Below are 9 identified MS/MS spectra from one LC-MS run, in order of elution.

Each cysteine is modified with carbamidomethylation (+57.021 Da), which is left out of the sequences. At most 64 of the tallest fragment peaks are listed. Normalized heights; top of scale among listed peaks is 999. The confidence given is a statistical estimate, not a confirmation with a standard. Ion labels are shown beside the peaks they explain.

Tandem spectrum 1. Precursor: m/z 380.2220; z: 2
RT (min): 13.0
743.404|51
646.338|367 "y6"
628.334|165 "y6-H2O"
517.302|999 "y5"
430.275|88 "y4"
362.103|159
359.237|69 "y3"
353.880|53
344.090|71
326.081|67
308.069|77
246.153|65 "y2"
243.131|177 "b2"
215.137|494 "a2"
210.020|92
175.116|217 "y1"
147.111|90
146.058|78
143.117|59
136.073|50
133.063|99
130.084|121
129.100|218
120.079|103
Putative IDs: {"LESAIAR": 0.98}
Mods: none; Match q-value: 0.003; Observed mass: 758.429 Da; Order not fixed by the main ion series: none

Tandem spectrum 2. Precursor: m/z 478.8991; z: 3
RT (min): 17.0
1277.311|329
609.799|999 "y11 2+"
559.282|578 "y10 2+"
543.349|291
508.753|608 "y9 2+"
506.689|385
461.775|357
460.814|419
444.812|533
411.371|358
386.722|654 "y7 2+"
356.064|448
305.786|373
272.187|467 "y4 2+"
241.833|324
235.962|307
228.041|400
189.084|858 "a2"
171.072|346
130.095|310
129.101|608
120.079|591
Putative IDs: {"SETTEDGGDVIRR": 0.90}
Mods: none; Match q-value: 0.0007; Observed mass: 1433.675 Da; Order not fixed by the main ion series: S1-E2, E5-D6, G7-D9, V10-R13

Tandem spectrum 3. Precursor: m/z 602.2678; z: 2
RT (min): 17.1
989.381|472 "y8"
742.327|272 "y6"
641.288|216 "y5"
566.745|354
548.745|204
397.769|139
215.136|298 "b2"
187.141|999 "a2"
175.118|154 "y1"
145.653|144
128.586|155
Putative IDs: {"TLSCTSSYER": 0.90}
Mods: only the fixed ones; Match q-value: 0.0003; Observed mass: 1202.521 Da; Order not fixed by the main ion series: T1-L2, S3-C4, S6-E9

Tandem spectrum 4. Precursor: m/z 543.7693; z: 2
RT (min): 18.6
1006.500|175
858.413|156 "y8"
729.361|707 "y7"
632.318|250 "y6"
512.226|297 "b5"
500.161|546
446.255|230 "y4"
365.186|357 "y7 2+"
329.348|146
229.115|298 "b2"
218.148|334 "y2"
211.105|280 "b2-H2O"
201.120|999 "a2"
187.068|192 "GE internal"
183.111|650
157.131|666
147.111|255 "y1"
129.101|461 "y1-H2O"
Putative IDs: {"EVEPGEVEAK": 0.99}
Mods: none; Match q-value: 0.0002; Observed mass: 1085.524 Da; Order not fixed by the main ion series: E1-V2, V7-E8

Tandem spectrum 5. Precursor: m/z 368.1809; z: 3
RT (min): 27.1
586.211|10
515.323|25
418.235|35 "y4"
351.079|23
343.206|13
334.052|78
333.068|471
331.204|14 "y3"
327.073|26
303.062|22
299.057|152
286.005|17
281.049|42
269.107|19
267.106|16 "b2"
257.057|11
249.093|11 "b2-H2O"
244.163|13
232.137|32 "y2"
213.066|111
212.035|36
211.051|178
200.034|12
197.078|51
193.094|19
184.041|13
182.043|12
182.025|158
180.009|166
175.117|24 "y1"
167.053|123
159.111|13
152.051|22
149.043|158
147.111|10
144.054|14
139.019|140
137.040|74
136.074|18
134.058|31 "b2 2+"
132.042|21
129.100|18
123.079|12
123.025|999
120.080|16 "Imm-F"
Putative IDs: {"EHFDGVSVGR": 0.90}
Mods: none; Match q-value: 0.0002; Observed mass: 1101.521 Da; Order not fixed by the main ion series: E1-H2, F3-V6

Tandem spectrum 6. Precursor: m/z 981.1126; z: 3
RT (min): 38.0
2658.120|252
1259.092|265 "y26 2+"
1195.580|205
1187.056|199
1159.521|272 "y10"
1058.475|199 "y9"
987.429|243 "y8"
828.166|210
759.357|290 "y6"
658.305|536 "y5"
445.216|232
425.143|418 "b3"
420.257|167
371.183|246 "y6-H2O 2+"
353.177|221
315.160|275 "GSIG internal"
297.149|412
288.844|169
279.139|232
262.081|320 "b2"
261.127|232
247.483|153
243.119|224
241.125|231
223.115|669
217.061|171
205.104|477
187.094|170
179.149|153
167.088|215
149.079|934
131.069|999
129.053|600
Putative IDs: {"M[Oxidation]NYGASLEDGKSGSIGGAATANNTPEEQR": 0.90}
Mods: oxidation on M1; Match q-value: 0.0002; Observed mass: 2940.316 Da; Order not fixed by the main ion series: M1-N2, G4-A19, P25-R29

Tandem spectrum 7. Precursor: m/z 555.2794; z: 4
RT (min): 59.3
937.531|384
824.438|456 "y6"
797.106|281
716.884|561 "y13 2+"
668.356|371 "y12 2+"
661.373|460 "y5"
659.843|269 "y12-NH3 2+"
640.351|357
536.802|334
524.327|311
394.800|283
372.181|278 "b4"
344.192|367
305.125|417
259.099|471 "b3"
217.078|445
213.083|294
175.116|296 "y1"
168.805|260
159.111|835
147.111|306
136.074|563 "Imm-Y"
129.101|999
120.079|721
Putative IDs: {"GSNLPDDSPGNGGLIYHVIHR": 0.90}
Mods: none; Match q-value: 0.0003; Observed mass: 2217.088 Da; Order not fixed by the main ion series: G1-N3, P5-S8, G10-I15, H17-H20

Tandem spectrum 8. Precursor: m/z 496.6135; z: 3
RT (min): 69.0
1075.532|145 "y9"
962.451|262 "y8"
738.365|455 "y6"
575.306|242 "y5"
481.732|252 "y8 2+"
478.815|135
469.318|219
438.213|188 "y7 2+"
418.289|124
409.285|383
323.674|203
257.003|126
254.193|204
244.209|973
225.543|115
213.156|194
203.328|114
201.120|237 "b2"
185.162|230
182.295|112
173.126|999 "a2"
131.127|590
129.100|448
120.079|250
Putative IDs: {"SLIVLSHYLETGR": 0.90}
Mods: none; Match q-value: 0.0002; Observed mass: 1486.819 Da; Order not fixed by the main ion series: S1-L2, I3-V4, L9-R13

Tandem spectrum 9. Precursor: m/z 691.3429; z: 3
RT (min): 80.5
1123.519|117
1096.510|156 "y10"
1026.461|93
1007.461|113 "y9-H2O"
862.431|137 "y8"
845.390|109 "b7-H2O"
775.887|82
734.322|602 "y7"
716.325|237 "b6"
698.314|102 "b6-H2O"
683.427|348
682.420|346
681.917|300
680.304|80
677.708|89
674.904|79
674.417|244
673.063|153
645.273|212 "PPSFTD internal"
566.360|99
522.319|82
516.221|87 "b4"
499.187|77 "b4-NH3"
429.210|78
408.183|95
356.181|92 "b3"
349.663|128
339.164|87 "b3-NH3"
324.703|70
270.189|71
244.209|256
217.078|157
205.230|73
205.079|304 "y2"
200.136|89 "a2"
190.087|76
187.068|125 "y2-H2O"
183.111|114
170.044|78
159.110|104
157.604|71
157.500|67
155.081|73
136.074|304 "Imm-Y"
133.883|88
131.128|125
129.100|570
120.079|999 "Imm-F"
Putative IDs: {"QVQCISFIAYKPPSFTDA": 0.90}
Mods: only the fixed ones; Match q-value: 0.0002; Observed mass: 2071.007 Da; Order not fixed by the main ion series: Q1-Q3, I5-S6, F7-I8, A9-Y10, P12-T16, D17-A18

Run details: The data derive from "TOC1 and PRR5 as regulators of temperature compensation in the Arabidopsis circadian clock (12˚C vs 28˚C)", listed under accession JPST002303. The sample comes from Arabidopsis thaliana. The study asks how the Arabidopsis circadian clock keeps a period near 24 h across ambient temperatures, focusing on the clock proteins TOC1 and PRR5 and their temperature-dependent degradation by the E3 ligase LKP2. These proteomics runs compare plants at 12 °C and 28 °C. enzyme=trypsin. Acquired on Orbitrap Exploris 480 with HCD.